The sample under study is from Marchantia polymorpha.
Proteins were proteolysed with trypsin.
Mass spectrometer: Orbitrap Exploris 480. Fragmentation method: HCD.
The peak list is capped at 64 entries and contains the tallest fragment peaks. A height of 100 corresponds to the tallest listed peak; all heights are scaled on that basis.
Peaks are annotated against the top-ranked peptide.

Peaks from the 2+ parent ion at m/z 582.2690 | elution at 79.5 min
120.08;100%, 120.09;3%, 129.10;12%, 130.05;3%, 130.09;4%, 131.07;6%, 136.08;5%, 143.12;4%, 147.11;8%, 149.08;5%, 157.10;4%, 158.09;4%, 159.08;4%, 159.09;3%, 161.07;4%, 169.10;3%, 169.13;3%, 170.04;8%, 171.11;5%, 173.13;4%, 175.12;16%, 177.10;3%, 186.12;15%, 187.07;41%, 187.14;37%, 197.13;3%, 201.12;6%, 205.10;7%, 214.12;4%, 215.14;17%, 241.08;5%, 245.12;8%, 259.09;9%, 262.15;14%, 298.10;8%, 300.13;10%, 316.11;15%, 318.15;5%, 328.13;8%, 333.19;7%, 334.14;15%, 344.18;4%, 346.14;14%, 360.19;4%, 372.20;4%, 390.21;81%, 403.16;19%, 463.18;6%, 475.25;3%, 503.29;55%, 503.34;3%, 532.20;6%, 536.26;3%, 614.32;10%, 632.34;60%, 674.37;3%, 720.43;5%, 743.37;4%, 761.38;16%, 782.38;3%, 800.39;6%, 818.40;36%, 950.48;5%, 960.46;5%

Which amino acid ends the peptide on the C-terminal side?
It is arginine (R).

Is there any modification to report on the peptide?
Reportable modification: yes; cyclisation to pyroglutamate on the N-terminus.

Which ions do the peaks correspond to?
{"imm F": 120.08, "y4": 390.21, "y6": 632.34, "y5": 503.29, "int(GE)": 187.07, "y8": 818.40, "b4": 403.16, "y7": 761.38, "y1": 175.12, "int(FGE)": 334.14, "int(GEE)": 316.11, "y2": 262.15, "b3": 346.14, "y6-H2O": 614.32, "int(EE)": 259.09, "b3-H2O": 328.13, "y2-NH3": 245.12, "int(GEE-H2O)": 298.10, "y3": 333.19, "int(FG)": 205.10, "y8-H2O": 800.39, "b5": 532.20, "int(FGEE)": 463.18, "int(IG)": 171.11, "int(EE-H2O)": 241.08, "a3": 318.15, "int(IG-CO)": 143.12, "int(AS)": 159.08, "y1-NH3": 158.09, "y7-H2O": 743.37, "y4-H2O": 372.20, "int(FG-CO)": 177.10}

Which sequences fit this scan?
[Gln->pyro-Glu]-QSFGEEIGASR (confidence 0.99)

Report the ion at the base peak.
m/z 120.08 = imm F; the immonium ion of phenylalanine.

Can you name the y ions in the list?
y1, y2, y3, y4, y5, y6, y7 and y8.